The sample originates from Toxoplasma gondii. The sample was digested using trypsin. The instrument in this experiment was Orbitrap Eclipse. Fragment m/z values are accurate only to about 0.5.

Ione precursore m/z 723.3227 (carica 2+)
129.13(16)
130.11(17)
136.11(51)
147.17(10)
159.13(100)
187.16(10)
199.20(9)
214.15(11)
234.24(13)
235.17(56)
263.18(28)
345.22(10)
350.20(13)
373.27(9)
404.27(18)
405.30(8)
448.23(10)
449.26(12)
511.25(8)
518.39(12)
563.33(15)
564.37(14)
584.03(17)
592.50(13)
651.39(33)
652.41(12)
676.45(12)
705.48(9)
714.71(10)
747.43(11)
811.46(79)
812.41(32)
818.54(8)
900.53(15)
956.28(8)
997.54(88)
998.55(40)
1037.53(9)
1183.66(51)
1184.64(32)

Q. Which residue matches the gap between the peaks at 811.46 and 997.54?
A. The observed gap, 186.08, agrees with the residue mass of tryptophan (W), 186.08.

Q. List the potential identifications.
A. VYWWC[Carbamidomethyl]SC[Carbamidomethyl]GLSK
Conf.: 99%

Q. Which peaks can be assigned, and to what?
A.
immonium W: 159.13
y8: 997.54
y7: 811.46
a2: 235.17
y9: 1183.66
immonium Y: 136.11
y8+i: 998.55
y6: 651.39
y7+i: 812.41
y9+i: 1184.64
b2: 263.18
y4: 404.27
y1-NH3: 130.11
y1-H2O: 129.13
y5: 564.37
y2: 234.24
y9(2+): 592.50
y6+i: 652.41
b3: 449.26
y1: 147.17
p-H2O(2+): 714.71

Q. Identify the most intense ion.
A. m/z 159.13 is labelled immonium W, which refers to the immonium ion of tryptophan.

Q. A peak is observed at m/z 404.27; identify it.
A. The peak at m/z 404.27 belongs to y4, i.e. the last 4 residues (GLSK), charge 1+.

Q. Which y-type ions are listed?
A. y1, y2, y4, y5, y6, y7, y8 and y9.

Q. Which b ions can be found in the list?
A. b2 and b3.